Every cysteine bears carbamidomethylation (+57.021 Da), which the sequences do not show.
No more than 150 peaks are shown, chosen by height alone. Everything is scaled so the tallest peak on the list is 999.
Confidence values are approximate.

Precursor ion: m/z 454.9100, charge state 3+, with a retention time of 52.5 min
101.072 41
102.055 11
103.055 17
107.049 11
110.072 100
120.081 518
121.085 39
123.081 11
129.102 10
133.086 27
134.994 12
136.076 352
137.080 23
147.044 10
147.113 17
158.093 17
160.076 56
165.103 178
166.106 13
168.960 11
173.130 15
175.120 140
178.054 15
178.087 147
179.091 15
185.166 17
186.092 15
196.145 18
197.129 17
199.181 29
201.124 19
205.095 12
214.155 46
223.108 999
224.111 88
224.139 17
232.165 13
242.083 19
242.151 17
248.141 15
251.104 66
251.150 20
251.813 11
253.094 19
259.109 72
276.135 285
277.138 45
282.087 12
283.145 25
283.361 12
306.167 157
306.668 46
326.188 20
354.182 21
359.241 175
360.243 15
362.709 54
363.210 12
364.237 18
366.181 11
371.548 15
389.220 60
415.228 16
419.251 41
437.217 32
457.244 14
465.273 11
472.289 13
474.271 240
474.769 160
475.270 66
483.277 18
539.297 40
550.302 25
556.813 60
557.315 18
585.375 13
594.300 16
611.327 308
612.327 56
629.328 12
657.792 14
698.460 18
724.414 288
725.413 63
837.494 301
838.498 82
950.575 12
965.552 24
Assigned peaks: 101.072 is imm. Q, 110.072 is imm. H, 120.081 is imm. F, 121.085 is imm. F iso1, 136.076 is imm. Y, 137.080 is imm. Y iso1, 158.093 is y_1-NH3, 175.120 is y_1, 214.155 is internal QL-CO, 223.108 is a_2, 224.111 is a_2 iso1, 242.151 is internal QL, 248.141 is internal FQ-CO, 251.104 is b_2, 251.150 is internal LH, 253.094 is internal HD, 276.135 is internal FQ, 277.138 is internal FQ iso1, 306.167 is y_5++, 306.668 is y_5++ iso1, 359.241 is y_3, 360.243 is y_3 iso1, 362.709 is y_6++, 363.210 is y_6++ iso1, 364.237 is internal LLH, 366.181 is internal LHD, 371.548 is y_9+++, 389.220 is internal FQL, 419.251 is y_7++, 437.217 is internal LHDA, 457.244 is y_4-NH3, 474.271 is y_4, 475.270 is y_4 iso1, 483.277 is y_8++, 556.813 is y_9++, 557.315 is y_9++ iso1, 594.300 is y_5-NH3, 611.327 is y_5, 612.327 is y_5 iso1, 724.414 is y_6, 725.413 is y_6 iso1, 837.494 is y_7, 838.498 is y_7 iso1, 965.552 is y_8
Matches:
1. SYFQLLHDALR [very high]
Modifications: none; Cleavages seen: 8 of 10; Stretches of unproven order: S1-Y2, A9-L10

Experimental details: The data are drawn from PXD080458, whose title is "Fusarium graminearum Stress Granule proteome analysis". The biological source of the sample is Fusarium graminearum. The sample: extract: stress granule-enriched fraction. Proteins were digested with trypsin. MS/MS acquired on Q Exactive.